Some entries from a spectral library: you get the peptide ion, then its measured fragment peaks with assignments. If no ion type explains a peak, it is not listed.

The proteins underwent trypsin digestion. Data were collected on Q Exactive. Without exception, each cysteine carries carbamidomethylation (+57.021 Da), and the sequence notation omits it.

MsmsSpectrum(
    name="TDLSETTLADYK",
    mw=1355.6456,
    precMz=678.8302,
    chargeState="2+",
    ms2={
    217.081: (1000, "b2"),
    129.102: (521, "y1-H2O"),
    310.176: (516, "y2"),
    136.076: (388, "immonium Y"),
    189.086: (374, "a2"),
    1027.489: (358, "y9"),
    201.123: (320, "internal-LS"),
    147.112: (318, "y1"),
    496.239: (272, "y4"),
    130.086: (239, "y1-NH3"),
    811.413: (234, "y7"),
    102.055: (172, "immonium E"),
    330.165: (154, "b3"),
    425.202: (82, "y3"),
    312.154: (81, "b3-H2O"),
    173.128: (81, "internal-LS-CO"),
    215.138: (76, "internal-TL")
}
)
Assignment confidence: 99%

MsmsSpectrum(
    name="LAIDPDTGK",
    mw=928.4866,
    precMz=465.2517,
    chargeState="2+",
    ms2={
    86.097: (1000, "immonium L/I"),
    157.134: (264, "a2"),
    70.066: (257, "immonium P"),
    129.102: (231, "y1-H2O"),
    517.262: (217, "y5"),
    185.129: (164, "b2"),
    84.081: (143, "immonium K-NH3"),
    305.182: (107, "y3"),
    147.113: (61, "y1"),
    632.288: (48, "y6"),
    130.086: (46, "y1-NH3"),
    745.373: (43, "y7"),
    74.061: (41, "immonium T"),
    201.123: (40, "internal-ID-CO"),
    204.133: (38, "y2"),
    187.108: (33, "y2-NH3"),
    229.117: (31, "internal-ID")
}
)
Assignment confidence: 99%

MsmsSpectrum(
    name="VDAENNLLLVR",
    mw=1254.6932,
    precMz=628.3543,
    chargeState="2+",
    ms2={
    215.102: (1000, "b2"),
    175.119: (956, "y1"),
    387.272: (566, "y3"),
    500.353: (547, "y4"),
    841.522: (543, "y7"),
    187.108: (411, "a2"),
    727.483: (350, "y6"),
    613.439: (318, "y5"),
    970.567: (310, "y8"),
    159.076: (299, "internal-DA-CO"),
    1156.633: (296, "y10"),
    1041.602: (294, "y9"),
    274.187: (272, "y2"),
    286.139: (262, "b3"),
    187.071: (224, "internal-DA"),
    102.055: (209, "immonium E"),
    201.086: (190, "internal-AE"),
    173.092: (182, "internal-AE-CO"),
    258.145: (127, "a3")
}
)
Assignment confidence: 99%

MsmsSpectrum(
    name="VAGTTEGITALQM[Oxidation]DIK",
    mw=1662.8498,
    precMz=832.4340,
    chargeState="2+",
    ms2={
    935.481: (1000, "y8"),
    1105.589: (897, "y10"),
    1041.586: (760, "y10-CH4SO"),
    147.112: (693, "y1"),
    171.112: (374, "b2"),
    143.117: (349, "a2"),
    871.486: (332, "y8-CH4SO"),
    129.102: (310, "y1-H2O"),
    834.436: (303, "y7"),
    230.113: (294, "internal-AGT"),
    1234.636: (267, "y11"),
    375.223: (245, "y3"),
    130.085: (244, "y1-NH3"),
    260.196: (212, "y2"),
    412.218: (199, "b5-H2O"),
    242.150: (182, "internal-LQ")
}
)
Assignment confidence: 99%

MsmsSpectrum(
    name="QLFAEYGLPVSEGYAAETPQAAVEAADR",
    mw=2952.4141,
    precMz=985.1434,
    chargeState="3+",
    ms2={
    1027.514: (1000, "y10"),
    1128.555: (285, "y11"),
    922.463: (240, "b8"),
    1257.598: (237, "y12"),
    1328.636: (235, "y13"),
    802.403: (197, "y8"),
    731.370: (155, "y7"),
    389.215: (126, "b3"),
    432.217: (91, "y4"),
    514.259: (85, "y10++"),
    1391.686: (83, "b13"),
    1399.667: (82, "y14"),
    905.427: (77, "b8-NH3"),
    561.263: (74, "y5"),
    772.862: (69, "y15-H2O++"),
    809.384: (67, "b7"),
    297.156: (63, "internal-PQA"),
    572.271: (62, "b5-NH3"),
    470.224: (62, "internal-PVSEG"),
    1007.963: (59, "y20-NH3++"),
    930.469: (57, "y9"),
    226.117: (56, "internal-PQ"),
    274.101: (55, "internal-SEG")
}
)
Assignment confidence: 99%

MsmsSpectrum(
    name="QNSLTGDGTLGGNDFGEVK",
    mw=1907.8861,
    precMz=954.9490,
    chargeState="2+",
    ms2={
    922.420: (1000, "y9"),
    1365.624: (902, "y14"),
    1466.677: (768, "y15"),
    312.129: (717, "b3-H2O"),
    1193.584: (637, "y12"),
    527.246: (622, "b5-NH3"),
    243.108: (566, "b2"),
    579.308: (566, "y5"),
    1035.504: (502, "y10"),
    313.114: (471, "b3-NH3"),
    226.082: (417, "b2-NH3"),
    246.181: (286, "y2"),
    330.140: (276, "b3"),
    147.112: (213, "y1"),
    865.411: (210, "y8"),
    201.123: (204, "internal-SL"),
    432.244: (162, "y4")
}
)
Assignment confidence: 99%